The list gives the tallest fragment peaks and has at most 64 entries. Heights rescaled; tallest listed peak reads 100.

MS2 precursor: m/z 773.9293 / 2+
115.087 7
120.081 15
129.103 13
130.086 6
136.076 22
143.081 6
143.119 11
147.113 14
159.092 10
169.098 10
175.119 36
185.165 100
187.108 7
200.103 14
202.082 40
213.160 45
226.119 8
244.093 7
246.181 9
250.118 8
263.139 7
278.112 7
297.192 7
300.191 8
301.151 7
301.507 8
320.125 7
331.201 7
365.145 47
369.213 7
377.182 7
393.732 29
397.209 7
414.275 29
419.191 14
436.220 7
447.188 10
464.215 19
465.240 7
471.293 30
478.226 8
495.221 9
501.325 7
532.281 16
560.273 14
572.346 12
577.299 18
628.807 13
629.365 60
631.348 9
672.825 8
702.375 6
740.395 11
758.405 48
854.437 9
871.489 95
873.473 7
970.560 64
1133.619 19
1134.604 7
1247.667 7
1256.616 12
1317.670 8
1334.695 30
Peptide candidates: {"LVSNYVIEGTGPAVK": "near certain"}
Formula: C70H115N17O22
Monoisotopic mass: 1545.8403 Da
Precursor error: +2.4 ppm
Cleavages seen: 12 of 14
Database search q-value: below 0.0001
Observed mass: 1545.844 Da
What each peak is: 129.10 is y1-H2O+, 130.09 is y1-NH3+, 136.08 is Imm-Y, 147.11 is y1+, 169.10 is int. PA, 185.17 is a2+, 187.11 is int. VS, 202.08 is int. SN, 213.16 is b2+, 226.12 is int. GPA, 246.18 is y2+, 250.12 is int. NY-CO, 263.14 is int. YV, 278.11 is int. NY, 300.19 is b3+, 301.15 is int. VSN, 365.15 is int. SNY, 377.18 is int. NYV, 397.21 is b4-NH3+, 414.28 is y4+, 464.22 is int. VSNY, 471.29 is y5+, 560.27 is b5-NH3+, 572.35 is y6+, 577.30 is b5+, 629.37 is y7+, 740.40 is y8-H2O+, 758.41 is y8+, 871.49 is y9+, 970.56 is y10+, 1133.62 is y11+, 1247.67 is y12+, 1317.67 is y13-NH3+, 1334.70 is y13+

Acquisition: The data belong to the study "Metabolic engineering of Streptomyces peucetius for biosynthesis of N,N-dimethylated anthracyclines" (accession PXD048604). In terms of species, the sample is from Streptomyces peucetius subsp. caesius. Proteins were cut into peptides with trypsin. Instrument and fragmentation method: Q Exactive HF, HCD.